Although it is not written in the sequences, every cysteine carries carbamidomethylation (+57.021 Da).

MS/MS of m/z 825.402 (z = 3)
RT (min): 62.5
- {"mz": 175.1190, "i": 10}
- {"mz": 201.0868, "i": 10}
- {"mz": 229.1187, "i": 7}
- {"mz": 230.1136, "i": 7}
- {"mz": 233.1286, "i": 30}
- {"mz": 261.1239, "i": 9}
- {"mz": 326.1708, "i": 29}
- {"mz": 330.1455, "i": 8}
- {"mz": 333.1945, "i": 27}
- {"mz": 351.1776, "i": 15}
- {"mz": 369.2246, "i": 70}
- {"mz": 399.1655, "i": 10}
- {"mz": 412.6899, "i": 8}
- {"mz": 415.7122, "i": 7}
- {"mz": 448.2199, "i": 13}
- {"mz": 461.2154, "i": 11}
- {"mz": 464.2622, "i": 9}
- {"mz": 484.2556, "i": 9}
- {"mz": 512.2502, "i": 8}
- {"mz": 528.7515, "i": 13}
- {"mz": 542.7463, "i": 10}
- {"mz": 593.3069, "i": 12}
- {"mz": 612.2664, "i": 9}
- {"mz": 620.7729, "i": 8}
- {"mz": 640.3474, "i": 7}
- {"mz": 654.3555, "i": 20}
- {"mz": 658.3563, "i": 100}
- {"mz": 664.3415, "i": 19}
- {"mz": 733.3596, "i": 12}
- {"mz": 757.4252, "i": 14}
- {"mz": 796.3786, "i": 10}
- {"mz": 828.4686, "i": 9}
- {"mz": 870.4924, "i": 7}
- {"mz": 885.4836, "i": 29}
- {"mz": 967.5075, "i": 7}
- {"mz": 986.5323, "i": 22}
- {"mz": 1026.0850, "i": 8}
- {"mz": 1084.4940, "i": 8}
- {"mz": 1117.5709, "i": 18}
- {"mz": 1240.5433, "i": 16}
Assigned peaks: 333.19 is y2, 448.22 is y3, 658.36 is y5, 757.43 is y6, 828.47 is y7, 885.48 is y8, 986.53 is y9, 1117.57 is y10, 351.18 is b3, 464.26 is b4, 593.31 is b5, 664.34 is b6, 412.69 is b7^2+, 461.22 is b8^2+, 1084.49 is b9, 542.75 is b9^2+, 640.35 is y5-18, 1240.54 is b11-18, 620.77 is b11-18^2+, 201.09 is EA internal, 229.12 is LD internal, 230.11 is TGA internal, 233.13 is PY-28 internal, 261.12 is PY internal, 326.17 is PLD internal, 512.25 is PLDW internal
Rank 1: NVHLEACPYSSVMTGAVPLDWK
Confidence: 99%

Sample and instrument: Enzyme used for proteolysis: trypsin. Dissociation method: HCD.